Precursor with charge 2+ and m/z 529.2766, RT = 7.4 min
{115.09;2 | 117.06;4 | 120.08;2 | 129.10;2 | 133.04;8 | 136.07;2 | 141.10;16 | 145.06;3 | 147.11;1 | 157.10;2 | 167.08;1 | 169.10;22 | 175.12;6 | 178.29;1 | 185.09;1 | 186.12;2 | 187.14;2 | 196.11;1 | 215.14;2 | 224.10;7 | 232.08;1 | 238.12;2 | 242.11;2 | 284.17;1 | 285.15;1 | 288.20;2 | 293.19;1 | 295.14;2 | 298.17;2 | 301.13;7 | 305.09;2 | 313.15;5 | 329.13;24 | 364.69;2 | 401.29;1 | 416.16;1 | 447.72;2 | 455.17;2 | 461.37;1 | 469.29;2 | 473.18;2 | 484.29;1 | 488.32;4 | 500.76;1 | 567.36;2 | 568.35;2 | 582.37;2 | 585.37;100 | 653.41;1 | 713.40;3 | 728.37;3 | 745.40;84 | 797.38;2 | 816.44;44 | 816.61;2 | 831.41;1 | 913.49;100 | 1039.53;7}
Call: GSPAC[Carbamidomethyl]PSLLR
Match confidence: firm
Modifications: carbamidomethylation on C5 | Precursor mass error: +0.0 ppm | Share of listed intensity explained: 89% | Precursor neutral mass: 1056.539 Da
Interpreted peaks: [(117.06, "a2"), (133.04, "imm(C(cam))"), (141.10, "internal PA-CO"), (145.06, "b2"), (157.10, "internal SP-CO"), (167.08, "internal SP-H2O"), (169.10, "internal PA"), (175.12, "y1"), (185.09, "internal SP"), (224.10, "b3-H2O"), (232.08, "internal AC[Carbamidomethyl]"), (242.11, "b3"), (285.15, "a4"), (288.20, "y2"), (293.19, "y5++"), (295.14, "b4-H2O"), (298.17, "internal PSL"), (313.15, "b4"), (329.13, "internal PAC[Carbamidomethyl]"), (364.69, "y6-NH3++"), (401.29, "y3"), (416.16, "internal SPAC[Carbamidomethyl]"), (455.17, "b5-H2O"), (473.18, "b5"), (488.32, "y4"), (500.76, "y9++"), (567.36, "y5-H2O"), (568.35, "y5-NH3"), (585.37, "y5"), (728.37, "y6-NH3"), (745.40, "y6"), (816.44, "y7"), (913.49, "y8")]

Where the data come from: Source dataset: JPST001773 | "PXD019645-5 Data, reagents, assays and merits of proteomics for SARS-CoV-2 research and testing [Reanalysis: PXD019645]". Cleavage enzyme: trypsin. The instrument was Orbitrap Fusion Lumos.